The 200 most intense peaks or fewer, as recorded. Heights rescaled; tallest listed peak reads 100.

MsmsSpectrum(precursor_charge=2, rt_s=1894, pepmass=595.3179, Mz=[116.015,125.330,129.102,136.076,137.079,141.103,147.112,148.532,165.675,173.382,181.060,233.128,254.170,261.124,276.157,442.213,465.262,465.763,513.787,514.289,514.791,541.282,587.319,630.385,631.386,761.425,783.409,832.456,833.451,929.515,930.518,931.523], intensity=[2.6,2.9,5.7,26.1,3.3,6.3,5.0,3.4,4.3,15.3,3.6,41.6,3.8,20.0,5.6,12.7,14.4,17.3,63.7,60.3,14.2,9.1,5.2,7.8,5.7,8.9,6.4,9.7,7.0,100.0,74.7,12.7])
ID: YPPAMAAVLEK
Reliability: confident
Other possibilities: -
Modified residues: none
Calculated mass: 1188.6213 Da
Error: -0.0 ppm
Share of listed intensity explained: 87%
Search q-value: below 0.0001
Peak annotations: 147.112 y1 +K; 276.157 y2 +E; 630.385 y6; 761.425 y7 +M; 832.456 y8 +A; 929.515 y9 +P; 465.262 y9(2+); 513.787 y10(2+) +P; 261.124 b2 +YP; 129.102 y1-H2O; 233.128 a2; 442.213 int(PAMAA); 541.282 int(PAMAAV); 136.076 imm Y; 137.079 imm Y M+1; 514.289 y10(2+) M+1; 514.791 y10(2+) M+2; 631.386 y6 M+1; 930.518 y9 M+1; 931.523 y9 M+2

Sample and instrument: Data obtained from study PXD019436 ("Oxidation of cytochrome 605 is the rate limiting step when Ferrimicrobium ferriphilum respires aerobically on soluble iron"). Organism(s): Ferrimicrobium acidiphilum DSM 19497. Sample conditions: strain: DSM 19497; material: cells. Protease for the digest: trypsin. Instrument = Orbitrap Fusion; fragmentation = HCD.